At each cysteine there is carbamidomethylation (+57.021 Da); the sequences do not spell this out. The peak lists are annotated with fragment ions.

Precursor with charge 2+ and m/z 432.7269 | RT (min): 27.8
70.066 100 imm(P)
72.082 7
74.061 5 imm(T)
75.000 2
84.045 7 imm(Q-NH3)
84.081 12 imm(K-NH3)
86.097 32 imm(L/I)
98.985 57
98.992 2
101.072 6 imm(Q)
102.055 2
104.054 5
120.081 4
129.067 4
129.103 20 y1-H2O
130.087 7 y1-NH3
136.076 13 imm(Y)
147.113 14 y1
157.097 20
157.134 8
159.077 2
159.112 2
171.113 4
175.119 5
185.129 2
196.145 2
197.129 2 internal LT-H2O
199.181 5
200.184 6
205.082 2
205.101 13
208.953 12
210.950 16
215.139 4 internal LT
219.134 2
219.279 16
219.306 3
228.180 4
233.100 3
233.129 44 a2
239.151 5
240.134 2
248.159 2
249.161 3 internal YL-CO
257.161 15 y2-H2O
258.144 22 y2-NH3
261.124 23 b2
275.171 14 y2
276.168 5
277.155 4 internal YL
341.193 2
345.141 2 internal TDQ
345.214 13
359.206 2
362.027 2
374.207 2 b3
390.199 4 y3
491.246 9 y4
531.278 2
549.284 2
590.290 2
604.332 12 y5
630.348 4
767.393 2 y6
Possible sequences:
  PYLTDQK	very high, 99%
Mods: none
Chemical formula: C39H61N9O13
Precursor mass error: +0.4 ppm
Explained intensity: 60%
Measured neutral mass: 863.439 Da

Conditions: Organism(s): Drosophila melanogaster. The sample: material: flight muscle. The protein sample was treated with trypsin for digestion. Which instrument and fragmentation? Q Exactive HF and HCD.